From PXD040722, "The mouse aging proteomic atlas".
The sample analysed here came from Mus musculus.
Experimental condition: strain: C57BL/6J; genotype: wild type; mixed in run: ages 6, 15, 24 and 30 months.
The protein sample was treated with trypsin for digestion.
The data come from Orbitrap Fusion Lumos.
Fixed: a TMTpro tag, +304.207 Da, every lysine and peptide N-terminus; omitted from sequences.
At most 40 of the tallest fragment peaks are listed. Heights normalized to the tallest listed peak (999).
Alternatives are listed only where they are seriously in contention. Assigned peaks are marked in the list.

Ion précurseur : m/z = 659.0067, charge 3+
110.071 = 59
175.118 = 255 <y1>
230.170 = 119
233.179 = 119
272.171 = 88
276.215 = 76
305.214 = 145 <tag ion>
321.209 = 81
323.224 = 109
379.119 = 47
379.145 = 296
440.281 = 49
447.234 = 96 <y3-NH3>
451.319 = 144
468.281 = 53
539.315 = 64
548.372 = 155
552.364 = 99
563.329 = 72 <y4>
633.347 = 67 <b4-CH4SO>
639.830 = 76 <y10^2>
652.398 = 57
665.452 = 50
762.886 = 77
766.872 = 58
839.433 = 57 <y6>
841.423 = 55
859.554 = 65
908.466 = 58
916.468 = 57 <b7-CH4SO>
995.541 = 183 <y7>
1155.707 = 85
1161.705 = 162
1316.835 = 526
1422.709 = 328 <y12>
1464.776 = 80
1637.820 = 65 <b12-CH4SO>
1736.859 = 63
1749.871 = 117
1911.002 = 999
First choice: M(ox)TGSPADRFEVW(kyn)VR (tentative)
Observed mass: 1973.998 Da